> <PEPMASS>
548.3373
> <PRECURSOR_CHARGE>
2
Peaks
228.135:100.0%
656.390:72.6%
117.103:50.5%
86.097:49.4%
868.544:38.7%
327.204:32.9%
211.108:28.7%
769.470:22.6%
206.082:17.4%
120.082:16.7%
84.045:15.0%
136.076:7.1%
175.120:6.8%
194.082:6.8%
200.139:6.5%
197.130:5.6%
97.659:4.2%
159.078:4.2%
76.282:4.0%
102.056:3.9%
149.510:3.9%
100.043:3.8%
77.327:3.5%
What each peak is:
- 84.045: Imm-Q-NH3
- 86.097: Imm-L/I
- 175.120: y1
- 197.130: PV internal
- 200.139: a2
- 211.108: b2-NH3
- 228.135: b2
- 327.204: b3
- 656.390: y5
- 769.470: y6
- 868.544: y7
Top hit: VQVLPVVWR
Posterior probability: 0.99
Modifications: none
Monoisotopic mass: 1094.6600 Da
Mass error: -0.0 ppm
Intensity explained: 75%
Cleavages seen: 4 of 8
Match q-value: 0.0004

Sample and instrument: Organism of origin: Sordaria macrospora. Mycelium grown 3 days in BMM, biotin pulse; lysis, Strep-Tactin affinity capture of biotinylated proteins, SDS-PAGE, in-gel trypsin digestion, C18 StageTips; nanoLC C18 on Q Exactive HF, data-dependent top10 HCD; MaxQuant LFQ. The sample: material: mycelium, biotin affinity-enriched proteins; medium: Biomalt maize medium. The peptides result from digestion with trypsin. Instrument for these spectra: Q Exactive HF. Peaks come from MaxQuant's processed lists, in which most multiply charged fragments are given as 1+.